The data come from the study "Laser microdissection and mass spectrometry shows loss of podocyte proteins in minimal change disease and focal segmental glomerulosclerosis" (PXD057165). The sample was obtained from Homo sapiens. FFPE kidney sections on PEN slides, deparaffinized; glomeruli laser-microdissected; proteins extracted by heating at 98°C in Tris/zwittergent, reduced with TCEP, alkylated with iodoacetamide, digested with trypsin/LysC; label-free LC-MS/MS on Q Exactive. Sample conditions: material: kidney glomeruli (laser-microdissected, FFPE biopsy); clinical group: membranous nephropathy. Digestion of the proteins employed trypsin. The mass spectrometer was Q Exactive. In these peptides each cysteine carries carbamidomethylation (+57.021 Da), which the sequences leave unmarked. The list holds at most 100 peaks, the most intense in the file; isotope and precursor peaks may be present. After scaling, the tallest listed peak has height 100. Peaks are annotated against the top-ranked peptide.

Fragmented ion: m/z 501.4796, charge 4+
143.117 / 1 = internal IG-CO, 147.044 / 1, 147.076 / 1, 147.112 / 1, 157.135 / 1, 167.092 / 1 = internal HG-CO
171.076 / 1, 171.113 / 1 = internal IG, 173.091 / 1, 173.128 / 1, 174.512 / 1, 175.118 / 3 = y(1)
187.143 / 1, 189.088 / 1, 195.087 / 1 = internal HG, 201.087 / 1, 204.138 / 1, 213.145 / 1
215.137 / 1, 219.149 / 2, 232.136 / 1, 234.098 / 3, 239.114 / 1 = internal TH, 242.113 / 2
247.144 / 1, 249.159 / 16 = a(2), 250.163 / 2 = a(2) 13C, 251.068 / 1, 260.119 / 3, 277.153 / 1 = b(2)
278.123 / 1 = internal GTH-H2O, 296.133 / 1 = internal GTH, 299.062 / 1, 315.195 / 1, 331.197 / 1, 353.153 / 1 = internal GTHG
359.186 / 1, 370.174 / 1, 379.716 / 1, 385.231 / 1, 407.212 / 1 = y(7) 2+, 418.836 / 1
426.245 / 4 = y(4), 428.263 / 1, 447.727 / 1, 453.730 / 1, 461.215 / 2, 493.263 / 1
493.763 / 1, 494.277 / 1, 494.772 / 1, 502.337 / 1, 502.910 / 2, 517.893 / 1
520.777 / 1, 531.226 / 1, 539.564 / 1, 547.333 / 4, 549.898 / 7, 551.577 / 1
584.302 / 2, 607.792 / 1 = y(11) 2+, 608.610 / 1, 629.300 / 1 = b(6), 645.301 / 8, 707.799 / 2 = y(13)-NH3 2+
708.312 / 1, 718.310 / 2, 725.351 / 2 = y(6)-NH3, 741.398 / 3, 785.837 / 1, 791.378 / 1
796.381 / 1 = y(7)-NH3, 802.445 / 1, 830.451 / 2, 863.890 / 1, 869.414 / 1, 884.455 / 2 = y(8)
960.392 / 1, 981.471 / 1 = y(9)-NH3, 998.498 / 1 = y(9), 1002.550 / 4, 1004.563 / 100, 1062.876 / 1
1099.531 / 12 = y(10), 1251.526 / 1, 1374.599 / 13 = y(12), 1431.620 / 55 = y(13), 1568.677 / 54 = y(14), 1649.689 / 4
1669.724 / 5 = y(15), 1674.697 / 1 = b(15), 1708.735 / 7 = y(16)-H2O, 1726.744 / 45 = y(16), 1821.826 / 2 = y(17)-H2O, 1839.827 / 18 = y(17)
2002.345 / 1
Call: YIGTHGCDTNAACRPGPR, probability 99%
PTMs: only the fixed ones; Elemental formula: C81H127N29O27S2; Calculated mass: 2001.8898 Da; Precursor mass error: -0.2 ppm; Cleavages seen: 14 of 17; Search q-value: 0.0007; Taxon: Homo sapiens; Observed mass: 2001.889 Da; Cleavage: one end was not made by the enzyme